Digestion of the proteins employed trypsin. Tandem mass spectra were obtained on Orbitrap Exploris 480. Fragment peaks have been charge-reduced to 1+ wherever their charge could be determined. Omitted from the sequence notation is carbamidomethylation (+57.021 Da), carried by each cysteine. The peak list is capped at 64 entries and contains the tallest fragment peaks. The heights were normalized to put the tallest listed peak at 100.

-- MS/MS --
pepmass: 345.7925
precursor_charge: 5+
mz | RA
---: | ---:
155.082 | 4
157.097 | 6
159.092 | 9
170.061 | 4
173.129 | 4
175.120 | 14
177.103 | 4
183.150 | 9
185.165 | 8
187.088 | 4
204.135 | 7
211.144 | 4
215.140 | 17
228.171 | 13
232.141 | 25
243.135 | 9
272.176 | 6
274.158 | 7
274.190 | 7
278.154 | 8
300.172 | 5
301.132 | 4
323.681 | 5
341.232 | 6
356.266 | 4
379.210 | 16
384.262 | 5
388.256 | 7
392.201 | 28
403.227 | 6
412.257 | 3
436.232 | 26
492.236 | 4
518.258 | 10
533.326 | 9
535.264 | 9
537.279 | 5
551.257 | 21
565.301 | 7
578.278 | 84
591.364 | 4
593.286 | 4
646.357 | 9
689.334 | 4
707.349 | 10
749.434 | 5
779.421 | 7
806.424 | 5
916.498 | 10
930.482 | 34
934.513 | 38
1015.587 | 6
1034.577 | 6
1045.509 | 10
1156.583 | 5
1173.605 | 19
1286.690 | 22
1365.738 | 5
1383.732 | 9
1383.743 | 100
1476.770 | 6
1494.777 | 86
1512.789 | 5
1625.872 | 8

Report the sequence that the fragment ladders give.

Neutral precursor mass: 1723.926 Da, from m/z 345.7925 at charge 5+.

The y series is read from the C-terminus and starts from water plus a proton (19.018):
y1 175.120: +156.102 = R
y2 274.190: +99.070 = V
y3 403.227: +129.037 = E
y4 518.258: +115.031 = D
y5 646.357: +128.099 = K
y7 930.482: +284.125 = a gap that fits F + H (order open)
y8 1045.509: +115.027 = D
y9 1173.605: +128.096 = K
y10 1286.690: +113.085 = L/I
y11 1383.743: +97.053 = P
y12 1512.789: +129.046 = E
y13 1625.872: +113.083 = L/I
MH+ - last y ion: 99.06 = V

Sequence with mass gaps: VLEPLKD{284.125}KDEVR. Mass does not tell L from I, so L stands for either.

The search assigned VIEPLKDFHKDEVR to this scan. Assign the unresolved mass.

- FH: calculated 284.127, observed 284.125
Total: 1723.926 Da calculated, 1723.926 Da from the precursor.

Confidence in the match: very high
Identified fragments: y1 (175.120); internal PL-CO (183.150); a2 (185.165); internal PL (211.144); internal IE-CO (215.140); internal IE (243.135); y2 (274.190); y5++ (323.681); y3 (403.227); y4 (518.258); y5 (646.357); y7 (930.482); y8 (1045.509); y9-NH3 (1156.583); y9 (1173.605); y10 (1286.690); y11-H2O (1365.738); y11 (1383.743); y12-H2O (1494.777); y12 (1512.789); y13 (1625.872)